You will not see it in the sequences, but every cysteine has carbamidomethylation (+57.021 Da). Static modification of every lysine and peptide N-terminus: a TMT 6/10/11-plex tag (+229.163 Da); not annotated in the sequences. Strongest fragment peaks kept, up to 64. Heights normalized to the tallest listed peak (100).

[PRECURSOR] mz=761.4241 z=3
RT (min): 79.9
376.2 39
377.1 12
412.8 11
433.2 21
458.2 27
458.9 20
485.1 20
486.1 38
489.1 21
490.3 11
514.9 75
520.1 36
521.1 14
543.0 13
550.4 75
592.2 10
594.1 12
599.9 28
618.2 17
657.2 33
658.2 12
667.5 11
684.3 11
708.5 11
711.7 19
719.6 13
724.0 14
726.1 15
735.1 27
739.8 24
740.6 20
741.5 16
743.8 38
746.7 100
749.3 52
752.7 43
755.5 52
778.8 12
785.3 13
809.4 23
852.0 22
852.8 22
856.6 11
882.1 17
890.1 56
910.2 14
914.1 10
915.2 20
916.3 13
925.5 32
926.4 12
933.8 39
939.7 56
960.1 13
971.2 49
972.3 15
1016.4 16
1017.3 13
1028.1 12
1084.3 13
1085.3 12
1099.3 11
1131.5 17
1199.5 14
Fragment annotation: y1 +K at 376.2 | y2 +G at 433.2 | y3 +S at 520.1 | y4 +H at 657.2 | y5 +Q at 785.3 | y7 +GE at 971.2 | y7++ at 486.1 | y9++ +VL at 592.2 | y11++ +LA at 684.3 | b8++ at 550.4 | b9++ +V at 599.9 | b12++ +LGE at 749.3 | b14++ +QH at 882.1 | b15++ +S at 925.5 | prec-H2O+++ at 755.5 | y1 iso1 at 377.1 | y3 iso1 at 521.1 | y4 iso1 at 658.2 | y7 iso1 at 972.3
Peptide matches: {"DTPVCLLAVLGEQHSGK": "secure, 99%"}
PTMs: only the fixed ones
Calculated monoisotopic mass: 2281.2506 Da
Mass error: -0.1 ppm
Bond coverage: 9 of 16
Protein match: RING finger protein 112 (Rnf112, Q96DY5)
Taxon: Mus musculus
Order not shown by the fragments: D1-L6, L7-A8, G11-E12

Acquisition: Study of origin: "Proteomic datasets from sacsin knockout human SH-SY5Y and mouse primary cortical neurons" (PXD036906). The specimen is from Mus musculus. Digested with trypsin. Fragmented by CID. Expect fragment mass errors of up to 0.5 m/z.